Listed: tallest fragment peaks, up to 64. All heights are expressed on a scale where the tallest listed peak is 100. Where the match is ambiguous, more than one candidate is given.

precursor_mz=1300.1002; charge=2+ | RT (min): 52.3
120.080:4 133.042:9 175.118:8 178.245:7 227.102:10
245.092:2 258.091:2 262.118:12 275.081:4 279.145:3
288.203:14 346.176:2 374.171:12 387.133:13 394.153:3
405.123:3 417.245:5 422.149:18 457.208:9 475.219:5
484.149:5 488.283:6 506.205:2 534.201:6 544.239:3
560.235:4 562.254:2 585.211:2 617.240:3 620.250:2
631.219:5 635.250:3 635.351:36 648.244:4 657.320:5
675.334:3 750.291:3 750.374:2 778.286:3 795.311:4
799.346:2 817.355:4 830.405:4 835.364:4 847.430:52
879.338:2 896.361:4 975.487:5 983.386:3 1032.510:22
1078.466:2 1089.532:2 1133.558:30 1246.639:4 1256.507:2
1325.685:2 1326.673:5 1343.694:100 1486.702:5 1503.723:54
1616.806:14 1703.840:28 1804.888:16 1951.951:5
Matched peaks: y1 175.118, y2 288.203, y3 417.245, y4 488.283, y5 635.351, y6 750.374, y7 847.430, y8 975.487, y9 1032.510, y10 1133.558, y11 1246.639, y12 1343.694, y13 1503.723, y14 1616.806, y15 1703.840, y16 1804.888, y17 1951.951, y19^2+ 1089.532, b2 262.118, b3 422.149, b5 648.244, b6 795.311, b7 896.361, b8 983.386, b10 1256.507, y7-NH3 830.405, y12-H2O 1325.685, y12-NH3 1326.673, y13-NH3 1486.702, b2-NH3 245.092, b3-NH3 405.123, b5-NH3 631.219, b6-NH3 778.286, b7-NH3 879.338, b9-H2O 1078.466, a3 394.153, a5 620.250, int. PE 227.102, int. C[+57.0215]P 258.091, int. NC[+57.0215] 275.081, int. PEF 374.171, int. C[+57.0215]PE 387.133, int. PEFT 475.219, int. C[+57.0215]PEF 534.201, int. PDFAE 560.235, int. PEFTS 562.254, int. PEFTSL 675.334, immonium F 120.080, immonium C(cam) 133.042
Assignment: FNC[+57.0215]PEFTSLC[+57.0215]PITGQPDFAEIR
P(correct): 99%
Modified residues: carbamidomethylation on C3 and carbamidomethylation on C10; Molecular formula: C115H171N29O36S2; Calculated monoisotopic mass: 2598.1883 Da; Explained intensity: 91%; Bonds covered: 19 of 21; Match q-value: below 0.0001; Precursor neutral mass: 2598.186 Da

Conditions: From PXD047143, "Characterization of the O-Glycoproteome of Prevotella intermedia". Organism of origin: Prevotella intermedia ATCC 25611 = DSM 20706. Sample conditions: strain: ATCC 25611. The proteins had been digested by trypsin. Measurements were performed with Orbitrap Fusion Lumos as the instrument.